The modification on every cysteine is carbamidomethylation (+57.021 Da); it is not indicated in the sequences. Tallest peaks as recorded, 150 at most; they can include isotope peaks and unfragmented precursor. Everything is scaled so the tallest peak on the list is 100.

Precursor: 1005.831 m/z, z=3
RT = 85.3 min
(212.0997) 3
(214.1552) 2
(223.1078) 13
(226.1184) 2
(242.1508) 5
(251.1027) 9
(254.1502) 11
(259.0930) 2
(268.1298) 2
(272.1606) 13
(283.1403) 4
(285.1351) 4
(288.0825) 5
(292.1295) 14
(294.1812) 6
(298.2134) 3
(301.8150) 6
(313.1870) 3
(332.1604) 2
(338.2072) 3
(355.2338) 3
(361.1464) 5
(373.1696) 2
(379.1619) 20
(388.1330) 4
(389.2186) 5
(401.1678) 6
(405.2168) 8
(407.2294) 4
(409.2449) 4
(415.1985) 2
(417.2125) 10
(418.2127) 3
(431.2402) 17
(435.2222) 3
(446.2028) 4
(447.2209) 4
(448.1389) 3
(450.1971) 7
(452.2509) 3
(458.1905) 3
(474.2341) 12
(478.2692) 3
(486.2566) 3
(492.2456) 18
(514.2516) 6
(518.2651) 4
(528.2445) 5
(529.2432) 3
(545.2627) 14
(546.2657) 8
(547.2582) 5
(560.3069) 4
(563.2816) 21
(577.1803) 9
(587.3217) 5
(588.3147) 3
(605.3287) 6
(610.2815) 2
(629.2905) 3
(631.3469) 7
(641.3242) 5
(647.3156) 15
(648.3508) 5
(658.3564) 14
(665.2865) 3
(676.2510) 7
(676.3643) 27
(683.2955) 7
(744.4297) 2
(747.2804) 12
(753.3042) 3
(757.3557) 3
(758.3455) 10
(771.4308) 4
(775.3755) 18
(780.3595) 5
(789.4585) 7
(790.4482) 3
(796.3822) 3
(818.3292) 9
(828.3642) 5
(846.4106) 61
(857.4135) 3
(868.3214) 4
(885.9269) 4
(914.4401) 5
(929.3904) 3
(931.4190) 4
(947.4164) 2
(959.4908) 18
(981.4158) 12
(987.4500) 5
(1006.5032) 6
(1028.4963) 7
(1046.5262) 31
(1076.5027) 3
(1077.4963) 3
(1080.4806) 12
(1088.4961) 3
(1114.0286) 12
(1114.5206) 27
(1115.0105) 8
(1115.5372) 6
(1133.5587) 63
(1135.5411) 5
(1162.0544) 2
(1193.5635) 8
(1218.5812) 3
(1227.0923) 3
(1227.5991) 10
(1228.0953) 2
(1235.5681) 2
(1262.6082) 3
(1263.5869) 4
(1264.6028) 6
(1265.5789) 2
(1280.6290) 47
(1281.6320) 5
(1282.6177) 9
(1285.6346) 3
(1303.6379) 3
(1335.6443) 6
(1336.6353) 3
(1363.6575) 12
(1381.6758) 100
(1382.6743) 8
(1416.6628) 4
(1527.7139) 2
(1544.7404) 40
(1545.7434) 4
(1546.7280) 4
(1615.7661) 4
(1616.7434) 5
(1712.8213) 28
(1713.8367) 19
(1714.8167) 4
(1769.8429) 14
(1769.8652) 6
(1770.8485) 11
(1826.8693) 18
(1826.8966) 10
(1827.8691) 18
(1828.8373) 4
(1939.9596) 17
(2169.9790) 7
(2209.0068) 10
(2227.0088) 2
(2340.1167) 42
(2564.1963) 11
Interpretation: ALSYQLIGDDLGGPAYTFSSIAQTDHFK [almost certain]
Elemental formula: C137H203N33O44; Theoretical neutral mass: 3014.4662 Da; Intensity explained: 68%; Backbone bonds with an ion: 21 of 27; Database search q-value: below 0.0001; Protein match: Lysophospholipase (SMACR_02871, A0A8S8ZX53); Location: 247-274; Species: Sordaria macrospora
Marked peaks:
mz,ion
214.1552,int(QL-CO)
223.1078,int(SY-CO)
226.1184,int(GPA)
242.1508,int(QL)
251.1027,int(SY)
254.1502,b3-H2O
272.1606,b3
283.1403,int(GGPA)
285.1351,int(HF)
288.0825,int(GDD)
292.1295,int(YQ)
294.1812,y2
313.1870,int(IAQ)
332.1604,int(PAY)
355.2338,int(QLI)
379.1619,int(SYQ)
401.1678,int(IGDD)
407.2294,a4
415.1985,y7-NH3++
417.2125,b4-H2O
418.2127,b4-H2O iso1
431.2402,y3
435.2222,b4
492.2456,int(LSYQ)
563.2816,b5
647.3156,y5
658.3564,b6-H2O
676.3643,b6
757.3557,y6-H2O
758.3455,y6-NH3
775.3755,y6
789.4585,b7
846.4106,y7
959.4908,y8
1046.5262,y9
1076.5027,y20-H2O++
1114.0286,y21++
1114.5206,y21++ iso1
1133.5587,y10
1162.0544,y22-NH3++
1218.5812,y23-NH3++
1227.0923,y23++
1262.6082,y11-H2O
1280.6290,y11
1281.6320,y11 iso1
1282.6177,y24-NH3++
1285.6346,b13-H2O
1363.6575,y12-H2O
1381.6758,y12
1382.6743,y12 iso1
1527.7139,y13-NH3
1544.7404,y13
1545.7434,y13 iso1
1615.7661,y14
1712.8213,y15
1713.8367,y15 iso1
1769.8429,y16
1770.8485,y16 iso1
1826.8693,y17
1827.8691,y17 iso1
1939.9596,y18
2209.0068,y21-H2O
2340.1167,y22

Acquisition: Sample: Sordaria macrospora. Sample conditions: strain: R19027 (wild type); genotype: wild type; genome: PRJNA391581; material: mycelium; time: 7 days; medium: BMM liquid medium; method: trypsin digestion, pH 8. The digestion used trypsin.